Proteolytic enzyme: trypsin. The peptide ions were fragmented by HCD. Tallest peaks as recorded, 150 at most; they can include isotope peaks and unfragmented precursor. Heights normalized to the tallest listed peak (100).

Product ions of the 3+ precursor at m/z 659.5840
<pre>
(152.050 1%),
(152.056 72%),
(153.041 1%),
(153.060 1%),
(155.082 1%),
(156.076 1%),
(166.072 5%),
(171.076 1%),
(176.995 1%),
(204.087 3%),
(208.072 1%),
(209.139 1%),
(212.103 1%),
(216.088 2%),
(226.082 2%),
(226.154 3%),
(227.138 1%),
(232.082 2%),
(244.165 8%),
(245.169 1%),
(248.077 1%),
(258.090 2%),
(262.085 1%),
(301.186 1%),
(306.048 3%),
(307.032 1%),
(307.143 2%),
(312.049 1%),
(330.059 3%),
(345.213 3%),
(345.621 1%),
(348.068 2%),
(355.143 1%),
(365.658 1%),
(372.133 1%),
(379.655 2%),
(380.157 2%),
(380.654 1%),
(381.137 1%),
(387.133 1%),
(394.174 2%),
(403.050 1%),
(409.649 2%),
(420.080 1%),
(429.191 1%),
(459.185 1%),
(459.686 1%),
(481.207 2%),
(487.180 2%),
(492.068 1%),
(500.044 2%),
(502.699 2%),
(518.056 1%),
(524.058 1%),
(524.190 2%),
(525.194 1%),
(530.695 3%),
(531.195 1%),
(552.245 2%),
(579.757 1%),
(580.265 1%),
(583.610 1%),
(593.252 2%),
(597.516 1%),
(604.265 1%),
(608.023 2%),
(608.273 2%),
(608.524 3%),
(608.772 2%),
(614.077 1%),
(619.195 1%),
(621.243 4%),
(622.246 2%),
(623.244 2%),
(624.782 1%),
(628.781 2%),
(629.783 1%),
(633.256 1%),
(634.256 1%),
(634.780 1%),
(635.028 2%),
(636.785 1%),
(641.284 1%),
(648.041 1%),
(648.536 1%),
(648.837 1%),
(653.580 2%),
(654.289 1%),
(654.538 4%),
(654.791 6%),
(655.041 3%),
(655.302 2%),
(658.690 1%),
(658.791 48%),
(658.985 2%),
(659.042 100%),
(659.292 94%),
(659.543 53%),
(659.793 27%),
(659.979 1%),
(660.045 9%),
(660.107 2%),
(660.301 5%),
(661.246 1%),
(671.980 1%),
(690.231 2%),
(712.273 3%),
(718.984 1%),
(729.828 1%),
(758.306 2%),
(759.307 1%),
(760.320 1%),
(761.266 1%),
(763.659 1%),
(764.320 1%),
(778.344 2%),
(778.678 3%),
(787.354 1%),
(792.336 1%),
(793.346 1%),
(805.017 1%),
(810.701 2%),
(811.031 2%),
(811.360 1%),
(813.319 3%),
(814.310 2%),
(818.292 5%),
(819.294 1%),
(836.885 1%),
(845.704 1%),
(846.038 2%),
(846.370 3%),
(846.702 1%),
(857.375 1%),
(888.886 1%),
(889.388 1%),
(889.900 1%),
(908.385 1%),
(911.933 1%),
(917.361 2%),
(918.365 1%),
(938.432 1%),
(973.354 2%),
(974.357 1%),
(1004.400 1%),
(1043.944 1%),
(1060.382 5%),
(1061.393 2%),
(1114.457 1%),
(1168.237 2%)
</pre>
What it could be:
  PNC[+57.0215]SC[+57.0215]AAGVSC[+57.0215]TC[+57.0215]ASSC[+57.0215]K - 99%
Modifications: carbamidomethylation on C3, carbamidomethylation on C5, carbamidomethylation on C11, carbamidomethylation on C13 and carbamidomethylation on C17
Formula: C72H121N25O30S5
Theoretical neutral mass: 1975.7315 Da
Error: -0.7 ppm
Share of listed intensity explained: 8%
Neutral mass: 1975.730 Da
Marked peaks: [(307.14, "y2+"), (394.17, "y3+"), (481.21, "y4+"), (552.25, "y5+"), (712.27, "y6+"), (813.32, "y7+"), (973.35, "y8+"), (487.18, "y8++"), (1060.38, "y9+"), (530.70, "y9++"), (212.10, "b2+"), (372.13, "b3+"), (619.20, "b5+"), (690.23, "b6+"), (761.27, "b7+"), (818.29, "b8+"), (917.36, "b9+"), (1004.40, "b10+"), (653.58, "precursor-H2O+++"), (531.20, "y9++ isotope"), (819.29, "b8+ isotope"), (918.37, "b9+ isotope"), (974.36, "y8+ isotope"), (1061.39, "y9+ isotope")]